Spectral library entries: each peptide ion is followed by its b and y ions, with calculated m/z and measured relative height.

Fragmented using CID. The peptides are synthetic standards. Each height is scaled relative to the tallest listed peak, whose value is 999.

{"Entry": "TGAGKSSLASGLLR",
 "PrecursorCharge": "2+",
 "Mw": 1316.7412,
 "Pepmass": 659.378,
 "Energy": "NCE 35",
 "mz": [903.526,816.494,616.378,545.341,729.462,580.343,415.230,544.825,516.314,502.262,702.378,608.854,458.309,773.415,1031.621,589.294,287.135,1143.637,1088.642,288.203,1030.553,860.447,230.114,401.287,572.322,459.238,917.469,515.780,1159.679,295.151,452.267,365.235,387.211,1216.701],
 "h": [999,333,279,265,178,142,139,121,109,91,90,84,79,75,58,56,55,48,41,34,29,29,26,22,17,16,12,10,8,6,5,5,5,2],
 "ion": ["y9","y8","y6","y5","y7","y12 2+","b5","y11 2+","y10 2+","b6","b8","y13 2+","y4","b9","y10","b7","b4","b13","y11","y2","b12","b10","b3","y3","b13 2+","b11 2+","b11","b12 2+","y12","b7 2+","y9 2+","y7 2+","b9 2+","y13"]}

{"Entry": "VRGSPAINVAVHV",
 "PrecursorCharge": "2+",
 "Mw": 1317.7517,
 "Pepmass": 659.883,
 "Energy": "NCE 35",
 "mz": [1064.621,601.344,610.349,255.145,965.553,483.280,447.761,894.516,638.362,532.814,795.447,425.251,681.404,354.214,524.319,398.227,1063.589,256.177,919.536,568.320,400.230,497.283,751.446,341.206,460.272,313.198,1201.680,822.483,1006.568,376.227],
 "h": [999,963,309,246,240,163,122,95,94,69,65,60,57,52,45,33,32,32,28,25,22,11,10,6,6,5,4,3,3,1],
 "ion": ["b11","b12 2+","y12 2+","y2","b10","b10 2+","b9 2+","b9","y6","b11 2+","b8","y4","b7","y3","y5","b8 2+","y11","b2","y9","b6","b4","b5","y7","b7 2+","y9 2+","b3","b12","y8","y10","y7 2+"]}

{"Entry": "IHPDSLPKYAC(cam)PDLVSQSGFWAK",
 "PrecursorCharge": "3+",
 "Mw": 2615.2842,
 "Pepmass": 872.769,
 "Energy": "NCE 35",
 "mz": [1077.538,910.442,977.480,251.150,1009.510,1334.674,1122.594,641.816,667.841,663.346,823.410,1033.504,1034.022,695.351,804.398,897.448,747.856,864.906,1282.625,1235.597,1200.078,404.229,760.399,961.477,608.319,1107.038,1004.993,1135.052,888.494,690.342,505.259,1237.621,463.230,550.262,1051.557,551.298,1728.805,1494.705,1565.742,619.314,526.282,1252.107,412.208,348.179,348.203,276.152,1607.789,1379.678,332.177,1953.953,1706.857],
 "h": [999,916,906,713,455,442,408,393,387,376,370,369,369,269,229,202,194,186,177,170,156,153,143,131,115,108,101,101,101,91,84,73,70,69,65,64,56,55,47,40,31,31,23,15,15,14,13,12,5,4,2],
 "ion": ["y19 2+","y8","y17 2+","b2","y9","y12","y10","b11 2+","y12 2+","b6","y7","b19 2+","y18 2+","y6","b14 2+","b16 2+","y13 2+","y15 2+","b11","b22 2+","b21 2+","y3","b7","b17 2+","y5","b20 2+","b18 2+","y20 2+","b8","b12 2+","y9 2+","y11","b4","b5","b9","y4","y15","y13","y14","y11 2+","b9 2+","y22 2+","y7 2+","y6 2+","b3","y4 2+","b14","b12","b6 2+","y17","b15"]}

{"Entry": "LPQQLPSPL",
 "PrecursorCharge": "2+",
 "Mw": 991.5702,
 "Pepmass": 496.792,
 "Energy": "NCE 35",
 "mz": [580.345,413.239,764.430,229.155,467.261,526.324,677.398,316.187,861.483,654.382,339.203,211.144,879.493,782.441],
 "h": [999,922,376,313,68,57,46,46,9,7,4,2,2,1],
 "ion": ["b5","y4","b7","y2","b4","y5","b6","y3","b8","y6","b3","b2","y8","y7"]}

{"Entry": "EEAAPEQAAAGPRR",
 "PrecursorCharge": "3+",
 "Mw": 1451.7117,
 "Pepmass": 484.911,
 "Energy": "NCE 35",
 "mz": [526.783,597.821,562.302,413.736,478.257,349.706,259.092,314.188,401.167,243.151,278.669,330.130,627.262,627.369,331.220,175.119,698.406,897.395,498.219],
 "h": [999,51,42,5,4,4,3,2,2,1,1,1,1,1,1,1,1,1,1],
 "ion": ["y10 2+","y12 2+","y11 2+","y8 2+","y9 2+","y7 2+","b2","y6 2+","b4","y4 2+","y5 2+","b3","b6","y6","y2","y1","y7","b9","b5"]}

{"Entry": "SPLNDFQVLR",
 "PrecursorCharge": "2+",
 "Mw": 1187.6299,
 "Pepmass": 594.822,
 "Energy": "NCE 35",
 "mz": [891.468,551.306,777.425,662.398,1004.552,515.330,387.271,527.246,288.203,502.780,298.176,412.219,901.441,1014.525,802.373,175.119,185.092,674.314,446.238,1101.605,389.216,331.703],
 "h": [999,700,569,511,346,307,274,243,210,200,150,107,105,86,70,62,47,44,12,7,2,1],
 "ion": ["y7","y9 2+","y6","y5","y8","y4","y3","b5","y2","y8 2+","b3","b4","b8","b9","b7","y1","b2","b6","y7 2+","y9","y6 2+","y5 2+"]}

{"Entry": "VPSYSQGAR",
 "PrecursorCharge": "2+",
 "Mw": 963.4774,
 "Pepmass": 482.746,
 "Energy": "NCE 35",
 "mz": [433.212,768.363,518.268,681.331,197.128,865.416,431.236,303.178,447.224,384.685,284.160,175.119,662.314,534.256,790.373,246.156,719.336,341.169,259.638,216.122],
 "h": [999,241,117,71,52,51,27,25,16,14,14,7,5,5,4,3,2,1,1,1],
 "ion": ["y8 2+","y7","y5","y6","b2","y8","y4","y3","b4","y7 2+","b3","y1","b6","b5","b8","y2","b7","y6 2+","y5 2+","y4 2+"]}

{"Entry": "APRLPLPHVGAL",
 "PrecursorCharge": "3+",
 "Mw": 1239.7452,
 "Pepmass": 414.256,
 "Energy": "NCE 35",
 "mz": [555.333,324.713,325.198,593.341,268.171,297.174,438.282,519.814,648.419,585.361,132.102,402.242,491.303,536.835,441.769,359.229,203.139,706.425,373.240,535.335,219.645,260.160,496.288,169.097,803.477,163.103],
 "h": [999,999,999,931,464,120,76,72,61,55,54,30,27,27,21,16,10,9,8,7,7,5,4,3,2,1],
 "ion": ["b11 2+","b6 2+","b3","y6","b5 2+","y6 2+","b4","b10 2+","b6","y11 2+","y1","y8 2+","b9 2+","y10 2+","b8 2+","y4","y2","y7","b7 2+","b5","b4 2+","y3","y5","b2","y8","b3 2+"]}

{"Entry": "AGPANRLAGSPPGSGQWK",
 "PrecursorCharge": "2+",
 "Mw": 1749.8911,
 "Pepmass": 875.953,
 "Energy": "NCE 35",
 "mz": [856.431,895.474,751.421,1000.485,1418.714,808.442,759.378,811.924,567.300,802.900,1146.601,680.384,1071.522,1290.655,943.463,1233.633,1184.606,333.192,662.326,840.434,518.272,709.860,605.304,1604.793,992.527,670.857,1340.707,645.831,297.156,1089.580,1454.750,461.251,763.397,1622.840,617.320,1525.787,411.199,496.767,448.241,592.807,472.235,545.294,536.265],
 "h": [999,677,285,197,183,157,141,130,108,97,88,83,82,80,80,77,74,73,58,55,50,45,42,38,32,24,21,21,19,18,16,15,12,11,10,8,6,5,5,5,4,3,3],
 "ion": ["y8","b10","b8","y10","b16","b9","y7","y16 2+","b6","b17 2+","b13","b7","y11","b15","y9","b14","y12","y2","y6","y17 2+","y4","b16 2+","y5","b17","b11","y13 2+","y13","b15 2+","b4","b12","y14","y3","y15 2+","y16","b14 2+","y15","b5","b11 2+","b10 2+","y12 2+","y9 2+","b12 2+","y11 2+"]}

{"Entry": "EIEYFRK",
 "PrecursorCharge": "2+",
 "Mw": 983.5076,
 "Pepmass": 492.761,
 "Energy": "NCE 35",
 "mz": [742.388,613.346,428.240,450.282,371.698,372.177,307.176,838.409,243.134,303.214,147.113,535.240,855.472,419.708,682.308],
 "h": [999,673,475,354,341,341,191,191,141,119,28,16,14,9,5],
 "ion": ["y5","y4","y6 2+","y3","y5 2+","b3","y4 2+","b6","b2","y2","y1","b4","y6","b6 2+","b5"]}